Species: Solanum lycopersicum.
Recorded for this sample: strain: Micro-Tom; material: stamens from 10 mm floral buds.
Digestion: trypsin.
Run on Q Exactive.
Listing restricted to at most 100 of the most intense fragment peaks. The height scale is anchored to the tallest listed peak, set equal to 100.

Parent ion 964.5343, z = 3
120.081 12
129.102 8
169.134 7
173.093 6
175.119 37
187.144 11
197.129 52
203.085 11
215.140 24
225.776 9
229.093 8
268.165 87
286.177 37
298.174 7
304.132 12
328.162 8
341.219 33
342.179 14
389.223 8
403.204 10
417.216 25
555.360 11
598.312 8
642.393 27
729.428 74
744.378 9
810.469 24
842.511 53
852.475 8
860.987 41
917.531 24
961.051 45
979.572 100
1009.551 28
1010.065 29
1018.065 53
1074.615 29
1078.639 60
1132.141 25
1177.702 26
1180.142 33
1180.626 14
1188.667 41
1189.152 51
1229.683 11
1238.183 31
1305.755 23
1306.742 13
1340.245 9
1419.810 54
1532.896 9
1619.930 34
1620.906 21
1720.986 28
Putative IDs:
* LTAMVNNLNSLTSLNQVVHLSSGPLIR: very strong, 99%
Modifications: none
Precursor mass error: +3.9 ppm
Cleavages seen: 21 of 26
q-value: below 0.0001
Source protein: Stress-response A/B barrel domain-containing protein (A0A3Q7H8X5)
Organism: Solanum lycopersicum
Measured neutral mass: 2890.581 Da
Order not fixed by the main ion series: L1-T2, G23-I26
Peak assignments: 175.12 -> y1, 555.36 -> y5, 642.39 -> y6, 729.43 -> y7, 842.51 -> y8, 979.57 -> y9, 1078.64 -> y10, 1177.70 -> y11, 1305.76 -> y12, 1419.81 -> y13, 1532.90 -> y14, 1619.93 -> y15, 810.47 -> y15++, 1720.99 -> y16, 860.99 -> y16++, 917.53 -> y17++, 961.05 -> y18++, 1018.07 -> y19++, 1074.62 -> y20++, 1188.67 -> y22++, 1238.18 -> y23++, 215.14 -> b2, 286.18 -> b3, 417.22 -> b4, 744.38 -> b7, 852.48 -> y16-NH3++, 1009.55 -> y19-NH3++, 1180.14 -> y22-NH3++, 1229.68 -> y23-NH3++, 197.13 -> b2-H2O, 268.17 -> b3-H2O, 187.14 -> a2, 389.22 -> a4, 173.09 -> internal-TA, 203.09 -> internal-AM, 229.09 -> internal-NN, 304.13 -> internal-TAM, 328.16 -> internal-VNN, 342.18 -> internal-NNL, 403.20 -> internal-TAMV